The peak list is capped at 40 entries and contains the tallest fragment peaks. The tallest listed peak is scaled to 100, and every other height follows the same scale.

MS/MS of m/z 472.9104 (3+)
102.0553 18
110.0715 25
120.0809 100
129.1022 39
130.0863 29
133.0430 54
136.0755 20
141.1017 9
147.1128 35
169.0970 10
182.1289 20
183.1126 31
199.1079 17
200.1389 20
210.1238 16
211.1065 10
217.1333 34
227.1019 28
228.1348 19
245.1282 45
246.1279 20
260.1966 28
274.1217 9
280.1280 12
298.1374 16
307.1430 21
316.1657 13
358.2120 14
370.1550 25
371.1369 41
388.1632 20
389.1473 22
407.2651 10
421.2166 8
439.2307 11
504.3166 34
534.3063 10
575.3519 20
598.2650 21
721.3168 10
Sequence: QVC(+57.02)LDPEAPFLK [firm, 99%]
Chemical formula: C64H101N15O19S; Calculated mass: 1415.7119 Da; Residues whose order the peaks leave open: Q1-V2, L4-E7
Peak assignments: y1 147.1128; y2 260.1966; y3 407.2651; y4 504.3166; y5 575.3519; b2 228.1348; b3 388.1632; y1-H2O 129.1022; y1-NH3 130.0863; b2-H2O 210.1238; b2-NH3 211.1065; b3-H2O 370.1550; b3-NH3 371.1369; b5-H2O 598.2650; a2 200.1389; AP-CO internal 141.1017; AP internal 169.0970; PE-CO internal 199.1079; PF-CO internal 217.1333; PE internal 227.1019; PF internal 245.1282; C(+57.02)L-CO internal 246.1279; C(+57.02)L internal 274.1217; PEA-H2O internal 280.1280; PEA internal 298.1374; APF internal 316.1657; PFL internal 358.2120; C(+57.02)LD internal 389.1473; imm. E 102.0553; imm. F 120.0809; imm. C(cam) 133.0430

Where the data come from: Biological source: Homo sapiens. Protein cleavage by trypsin. Dissociation method: HCD.